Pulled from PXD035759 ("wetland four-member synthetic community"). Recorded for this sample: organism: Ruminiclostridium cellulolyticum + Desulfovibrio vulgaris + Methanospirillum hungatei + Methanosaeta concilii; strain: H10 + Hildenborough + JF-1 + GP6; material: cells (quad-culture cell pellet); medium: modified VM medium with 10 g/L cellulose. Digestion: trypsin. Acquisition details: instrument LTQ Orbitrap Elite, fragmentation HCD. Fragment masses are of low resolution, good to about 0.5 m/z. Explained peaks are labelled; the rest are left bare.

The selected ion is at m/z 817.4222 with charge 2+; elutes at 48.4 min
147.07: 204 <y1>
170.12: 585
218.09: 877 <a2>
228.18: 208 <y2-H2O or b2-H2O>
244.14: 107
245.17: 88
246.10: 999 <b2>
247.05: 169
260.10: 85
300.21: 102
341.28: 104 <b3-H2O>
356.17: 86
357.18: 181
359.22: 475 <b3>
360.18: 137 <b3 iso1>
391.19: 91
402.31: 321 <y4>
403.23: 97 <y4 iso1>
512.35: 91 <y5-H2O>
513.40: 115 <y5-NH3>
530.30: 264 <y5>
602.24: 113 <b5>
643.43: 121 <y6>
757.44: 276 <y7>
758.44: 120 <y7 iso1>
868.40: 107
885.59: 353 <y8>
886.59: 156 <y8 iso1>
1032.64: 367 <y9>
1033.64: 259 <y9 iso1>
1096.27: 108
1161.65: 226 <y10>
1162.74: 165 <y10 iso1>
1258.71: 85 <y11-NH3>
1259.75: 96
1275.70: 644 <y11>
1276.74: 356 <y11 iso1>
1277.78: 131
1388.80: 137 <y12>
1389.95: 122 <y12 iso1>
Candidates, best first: {"NMINEFQNLQGVVK": "confident"}
Mods: none
Molecular formula: C71H116N20O22S
Monoisotopic mass: 1632.8294 Da
Error: +0.3 ppm
From protein: DNA integrity scanning protein DisA (disA, B8I5Q6)
Position in protein: 309-322
Neutral mass: 1632.830 Da